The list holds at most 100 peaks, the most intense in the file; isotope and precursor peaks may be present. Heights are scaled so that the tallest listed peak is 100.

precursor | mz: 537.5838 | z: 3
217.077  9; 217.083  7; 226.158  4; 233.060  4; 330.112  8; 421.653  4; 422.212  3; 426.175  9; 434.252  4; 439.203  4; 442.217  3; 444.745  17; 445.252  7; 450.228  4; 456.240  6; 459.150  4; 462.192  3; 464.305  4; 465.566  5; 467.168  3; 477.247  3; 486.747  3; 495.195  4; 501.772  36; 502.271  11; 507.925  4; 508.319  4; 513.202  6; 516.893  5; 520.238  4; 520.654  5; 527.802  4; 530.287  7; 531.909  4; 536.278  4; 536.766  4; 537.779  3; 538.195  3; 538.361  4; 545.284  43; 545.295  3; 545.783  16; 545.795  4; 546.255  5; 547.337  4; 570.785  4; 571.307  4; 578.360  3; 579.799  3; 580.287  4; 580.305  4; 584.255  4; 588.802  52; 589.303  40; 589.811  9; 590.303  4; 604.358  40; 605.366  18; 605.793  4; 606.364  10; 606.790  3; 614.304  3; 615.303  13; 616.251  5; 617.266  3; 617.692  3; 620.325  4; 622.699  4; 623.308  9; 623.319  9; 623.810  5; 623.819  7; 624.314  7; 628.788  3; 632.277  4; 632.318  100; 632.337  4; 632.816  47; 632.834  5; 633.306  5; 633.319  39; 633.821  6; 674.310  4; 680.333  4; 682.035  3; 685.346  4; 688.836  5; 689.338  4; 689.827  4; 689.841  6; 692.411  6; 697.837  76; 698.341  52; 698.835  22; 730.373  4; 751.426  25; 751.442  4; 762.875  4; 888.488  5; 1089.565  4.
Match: SEMSSSGGHFGLKMR
Match confidence: 99%
Mass error: -2.8 ppm | Intensity explained: 70% | Backbone bonds with an ion: 10 of 14 | Protein: Seminal vesicle secretory protein 5 (Svs5, P30933) | Position in protein: 87-101 | Species: Mus musculus | Residues the ladder does not order: S1-E2, K13-R15
What each peak is:
217.083 b2
330.112 b3-H2O
421.653 b9-H2O²⁺
434.252 y3
444.745 y7²⁺
495.195 b10-H2O²⁺
501.772 y9²⁺
502.271 y9²⁺ M+1
531.909 prec-NH3³⁺
545.284 y10²⁺
545.783 y10²⁺ M+1
547.337 y4
579.799 y11-H2O²⁺
580.287 y11-NH3²⁺
580.305 y11-H2O²⁺ M+1
588.802 y11²⁺
589.303 y11²⁺ M+1
604.358 y5
605.366 y5 M+1
606.364 y5 M+2
623.308 y12-H2O²⁺
623.810 y12-H2O²⁺ M+1
624.314 y12-H2O²⁺ M+2
632.318 y12²⁺
632.816 y12²⁺ M+1
633.319 y12²⁺ M+2
633.821 y12²⁺ M+3
688.836 y13-H2O²⁺
689.338 y13-H2O²⁺ M+1
689.841 y13-H2O²⁺ M+2
697.837 y13²⁺
698.341 y13²⁺ M+1
751.426 y6
888.488 y7
1089.565 y10

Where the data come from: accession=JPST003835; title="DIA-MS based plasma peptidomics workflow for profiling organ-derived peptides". Derived from Mus musculus. The peptides went into the measurement without being digested by a protease. The experiment used timsTOF HT as its mass spectrometer.